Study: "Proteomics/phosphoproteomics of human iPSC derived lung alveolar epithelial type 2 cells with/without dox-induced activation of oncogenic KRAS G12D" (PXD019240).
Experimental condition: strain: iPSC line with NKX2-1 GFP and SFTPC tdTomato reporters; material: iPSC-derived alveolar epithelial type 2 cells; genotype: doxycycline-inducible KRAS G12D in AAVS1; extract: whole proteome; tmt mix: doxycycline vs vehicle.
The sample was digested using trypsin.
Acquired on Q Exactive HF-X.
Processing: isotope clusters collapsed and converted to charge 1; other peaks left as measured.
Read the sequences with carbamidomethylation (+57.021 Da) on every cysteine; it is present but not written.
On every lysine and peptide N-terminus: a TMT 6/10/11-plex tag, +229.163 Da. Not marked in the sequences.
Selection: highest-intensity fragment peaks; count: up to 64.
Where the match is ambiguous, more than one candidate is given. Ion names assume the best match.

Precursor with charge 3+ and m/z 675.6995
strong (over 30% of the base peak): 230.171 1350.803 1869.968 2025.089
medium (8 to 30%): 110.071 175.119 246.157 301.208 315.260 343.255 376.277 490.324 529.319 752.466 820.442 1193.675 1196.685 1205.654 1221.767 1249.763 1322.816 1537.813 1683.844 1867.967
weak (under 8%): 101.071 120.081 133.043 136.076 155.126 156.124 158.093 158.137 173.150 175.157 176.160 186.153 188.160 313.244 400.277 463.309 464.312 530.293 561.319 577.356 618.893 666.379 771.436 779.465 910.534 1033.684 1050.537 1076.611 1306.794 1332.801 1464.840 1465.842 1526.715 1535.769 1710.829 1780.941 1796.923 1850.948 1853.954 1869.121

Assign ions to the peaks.
mz,ion
175.12,y1
246.16,y2
1076.61,y7
1205.65,y8
1535.77,y11
343.26,b1
490.32,b2
577.36,b3
820.44,b5
1537.81,b9
158.09,y1-NH3
530.29,y7-NH3 2+
315.26,a1
2025.09,parent
101.07,imm. Q
120.08,imm. F
133.04,imm. C(cam)
230.17,tag ion

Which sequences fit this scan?
LFSQDECAKIEAR, near certain, 99%

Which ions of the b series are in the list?
b1, b2, b3, b5 and b9.

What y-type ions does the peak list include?
y1, y2, y7, y8 and y11.